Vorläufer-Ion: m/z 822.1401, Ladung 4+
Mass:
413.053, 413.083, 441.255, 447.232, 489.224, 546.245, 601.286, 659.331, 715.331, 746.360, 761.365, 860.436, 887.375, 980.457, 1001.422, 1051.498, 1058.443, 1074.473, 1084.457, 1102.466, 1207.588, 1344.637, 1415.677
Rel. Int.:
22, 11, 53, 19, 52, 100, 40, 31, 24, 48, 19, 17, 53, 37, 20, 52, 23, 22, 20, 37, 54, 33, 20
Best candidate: (cam)-RGGIC(cam)NGDGGTPLVC(cam)EGLAHGVASFSLGPC(cam)GR 40%
Fragment matches: 441.255 b4, 489.224 y4, 546.245 y5, 601.286 b5, 659.331 y6, 715.331 b6, 746.360 y7, 887.375 b8, 980.457 y9, 1001.422 b10, 1051.498 y10, 1074.473 a11, 1084.457 b11-H2O, 1102.466 b11, 1207.588 y12, 1344.637 y13, 1415.677 y14

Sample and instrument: Taxon: Homo sapiens. Conditions of this sample: material: neutrophil extracellular trap proteins (nuclease-released); treatment: PMA (phorbol 12-myristate 13-acetate); dose: 50 nM; time: 4 h stimulation; medium: RPMI 1640 with 2% human AB serum. The peptides result from digestion with trypsin. Tandem mass spectra were obtained on Q Exactive.